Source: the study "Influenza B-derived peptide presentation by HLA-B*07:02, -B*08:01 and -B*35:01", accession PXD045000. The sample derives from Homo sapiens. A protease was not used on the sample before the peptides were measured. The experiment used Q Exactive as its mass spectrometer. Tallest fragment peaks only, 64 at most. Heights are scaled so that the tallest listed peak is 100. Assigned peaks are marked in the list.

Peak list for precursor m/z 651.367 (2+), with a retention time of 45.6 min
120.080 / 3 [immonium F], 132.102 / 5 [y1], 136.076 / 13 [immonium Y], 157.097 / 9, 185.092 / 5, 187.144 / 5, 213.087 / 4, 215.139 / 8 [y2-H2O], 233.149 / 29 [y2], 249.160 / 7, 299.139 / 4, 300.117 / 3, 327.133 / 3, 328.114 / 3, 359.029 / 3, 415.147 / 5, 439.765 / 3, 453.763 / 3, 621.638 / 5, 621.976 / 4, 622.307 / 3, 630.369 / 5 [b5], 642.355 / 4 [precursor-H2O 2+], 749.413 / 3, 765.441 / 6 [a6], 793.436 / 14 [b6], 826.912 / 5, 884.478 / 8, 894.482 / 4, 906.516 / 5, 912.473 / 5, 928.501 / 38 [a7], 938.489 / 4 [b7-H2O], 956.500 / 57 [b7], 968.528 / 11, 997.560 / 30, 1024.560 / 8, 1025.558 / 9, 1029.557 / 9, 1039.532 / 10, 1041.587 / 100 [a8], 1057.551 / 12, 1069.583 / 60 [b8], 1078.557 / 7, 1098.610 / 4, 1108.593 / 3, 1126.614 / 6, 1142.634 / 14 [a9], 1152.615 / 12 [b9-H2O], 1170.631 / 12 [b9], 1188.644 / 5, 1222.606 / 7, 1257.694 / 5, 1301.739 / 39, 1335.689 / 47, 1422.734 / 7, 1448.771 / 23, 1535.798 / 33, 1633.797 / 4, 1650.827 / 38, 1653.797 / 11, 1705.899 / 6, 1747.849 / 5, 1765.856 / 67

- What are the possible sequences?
    TPRKFYYITL (almost certain, 99%)

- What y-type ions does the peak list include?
  y1 and y2.

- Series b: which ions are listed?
  b5, b6, b7, b8 and b9.

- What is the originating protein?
  Heparan-sulfate 6-O-sulfotransferase 1 (HS6ST1, O60243), residues 174 to 183.

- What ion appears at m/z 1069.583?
  At m/z 1069.583: b8, corresponding to the first 8 residues (TPRKFYYI), charge 1+.